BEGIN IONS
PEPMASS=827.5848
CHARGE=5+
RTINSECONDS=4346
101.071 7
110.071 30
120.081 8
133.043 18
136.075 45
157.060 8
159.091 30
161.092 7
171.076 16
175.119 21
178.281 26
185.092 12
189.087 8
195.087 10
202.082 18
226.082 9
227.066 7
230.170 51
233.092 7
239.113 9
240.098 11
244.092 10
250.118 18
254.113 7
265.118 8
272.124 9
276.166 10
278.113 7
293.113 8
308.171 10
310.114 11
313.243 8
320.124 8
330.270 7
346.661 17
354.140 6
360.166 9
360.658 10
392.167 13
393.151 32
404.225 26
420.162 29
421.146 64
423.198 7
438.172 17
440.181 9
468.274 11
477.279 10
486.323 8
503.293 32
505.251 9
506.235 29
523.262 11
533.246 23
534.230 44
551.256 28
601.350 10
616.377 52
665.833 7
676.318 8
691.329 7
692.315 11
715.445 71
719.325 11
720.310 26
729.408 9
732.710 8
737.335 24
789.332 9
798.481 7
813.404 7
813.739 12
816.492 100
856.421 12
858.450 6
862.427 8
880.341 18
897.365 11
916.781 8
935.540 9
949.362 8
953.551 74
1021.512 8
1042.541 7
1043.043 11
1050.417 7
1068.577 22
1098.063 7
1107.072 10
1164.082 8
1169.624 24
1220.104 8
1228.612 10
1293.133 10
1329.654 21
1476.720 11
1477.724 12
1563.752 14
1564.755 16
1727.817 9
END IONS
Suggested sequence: QDGHLWC[Carbamidomethyl]STTSNYEQDQK[TMT6plex]YSFC[Carbamidomethyl]TDHTVLVQTR - firm
PTMs: carbamidomethylation on C7, a TMT 6/10/11-plex tag on K18 and carbamidomethylation on C22
Molecular formula: C174[13C]4H266N49[15N]O60S2
Calculated mass: 4132.8846 Da
Precursor mass error: +0.7 ppm
Backbone bonds with an ion: 20 of 31
Measured neutral mass: 4132.888 Da
Residues the ladder does not order: Q1-D2, G3-H4, S8-Q15, D16-Q17, K18-Y19
Marked peaks: 101.071 is a_1, 110.071 is H immonium, 120.081 is F immonium, 133.043 is C(cam) immonium, 136.075 is Y immonium, 159.091 is W immonium, 161.092 is internal-ST-CO, 171.076 is internal-ST-H2O, 175.119 is y_1, 189.087 is internal-ST, 195.087 is internal-GH, 202.082 is internal-SN, 226.082 is b_2-H2O, 227.066 is b_2-NH3, 230.170 is cleaved tag, 239.113 is internal-HT, 244.092 is b_2, 250.118 is internal-NY-CO, 265.118 is internal-YE-CO, 276.166 is y_2, 278.113 is internal-NY, 293.113 is internal-YE, 308.171 is internal-GHL, 310.114 is internal-DGH, 354.140 is internal-TDH, 360.166 is b_6-H2O++, 360.658 is b_6-NH3++, 404.225 is y_3, 420.162 is b_4-H2O, 421.146 is b_4-NH3, 423.198 is internal-DGHL, 438.172 is b_4, 440.181 is b_7-H2O++, 468.274 is y_8-H2O++, 477.279 is y_8++, 486.323 is internal-QK[TMT6plex], 503.293 is y_4, 523.262 is a_5, 533.246 is b_5-H2O, 534.230 is b_5-NH3, 551.256 is b_5, 601.350 is internal-DQK[TMT6plex], 616.377 is y_5, 715.445 is y_6, 719.325 is b_6-H2O, 720.310 is b_6-NH3, 729.408 is internal-QDQK[TMT6plex], 737.335 is b_6, 798.481 is y_7-H2O, 816.492 is y_7, 880.341 is b_7-NH3, 897.365 is b_7, 935.540 is y_8-H2O, 953.551 is y_8, 1042.541 is y_15++, 1043.043 is y_15++ isotope, 1068.577 is y_9, 1098.063 is y_16-NH3++, 1164.082 is y_17++, 1169.624 is y_10, 1329.654 is y_11, 1476.720 is y_12, 1477.724 is y_12 isotope, 1563.752 is y_13, 1564.755 is y_13 isotope

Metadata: The study covers Canis lupus familiaris and Angiostrongylus vasorum. Sample conditions: material: plasma (citrate); health: healthy; tmt channels: Angiostrongylus vasorum ESP-treated and PBS control, 5 dogs each; extract: post-polymer N-terminal peptides (TAILS). Protease for the digest: trypsin. The instrument in this experiment was Orbitrap Fusion Lumos; ions were fragmented by HCD.